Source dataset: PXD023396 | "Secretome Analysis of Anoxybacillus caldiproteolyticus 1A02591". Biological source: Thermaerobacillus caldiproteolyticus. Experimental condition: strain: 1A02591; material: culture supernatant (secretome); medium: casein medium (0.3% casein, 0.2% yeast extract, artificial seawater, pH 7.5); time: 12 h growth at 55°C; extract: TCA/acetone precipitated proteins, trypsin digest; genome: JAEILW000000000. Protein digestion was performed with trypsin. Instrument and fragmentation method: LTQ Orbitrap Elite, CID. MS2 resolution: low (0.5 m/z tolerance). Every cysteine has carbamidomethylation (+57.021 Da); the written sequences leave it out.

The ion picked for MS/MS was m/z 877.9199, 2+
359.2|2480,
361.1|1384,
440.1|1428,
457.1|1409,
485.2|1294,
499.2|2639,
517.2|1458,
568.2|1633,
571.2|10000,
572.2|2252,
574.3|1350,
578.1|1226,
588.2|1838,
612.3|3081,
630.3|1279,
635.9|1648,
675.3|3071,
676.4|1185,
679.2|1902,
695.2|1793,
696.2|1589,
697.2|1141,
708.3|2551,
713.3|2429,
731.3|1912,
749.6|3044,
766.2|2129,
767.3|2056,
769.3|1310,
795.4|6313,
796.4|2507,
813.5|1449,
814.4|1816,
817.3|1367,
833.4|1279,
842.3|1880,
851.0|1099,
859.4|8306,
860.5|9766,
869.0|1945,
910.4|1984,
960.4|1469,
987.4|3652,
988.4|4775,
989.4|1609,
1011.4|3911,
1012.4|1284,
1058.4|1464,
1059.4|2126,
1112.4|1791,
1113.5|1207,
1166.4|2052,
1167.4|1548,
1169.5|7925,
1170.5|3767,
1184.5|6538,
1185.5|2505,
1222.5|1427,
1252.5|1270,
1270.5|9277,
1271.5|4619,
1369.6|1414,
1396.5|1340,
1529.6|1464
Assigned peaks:
571.2  y5
1270.5  y12
1169.5  y11
1184.5  b12
795.4  y7
1271.5  y12 13C
1011.4  y9
1170.5  y11 13C
749.6  y14++
708.3  y6
796.4  y7 13C
1185.5  b12 13C
359.2  y3
572.2  y5 13C
1166.4  b12-H2O
910.4  y8
869.0  p-H2O++
842.3  y16++
1112.4  y10
635.9  y12++
568.2  b6-H2O
960.4  b10
457.1  a5 or y4-NH3
1396.5  b14
485.2  b5
1012.4  y9 13C
1252.5  y12-H2O
1113.5  y10 13C
Peptide candidates: {"AGENITGTTDSHPDAIR": "secure"}
Modifications: none
Formula: C71H115N23O29
Monoisotopic mass: 1753.8231 Da
Explained intensity: 53%
Backbone bonds with an ion: 11 of 16
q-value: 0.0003
Protein: Putative ABC transport system substrate-binding protein (HNR31_001954, A0A7W0BY26)
Order not shown by the fragments: G2-E3, N4-I5, P13-D14, A15-R17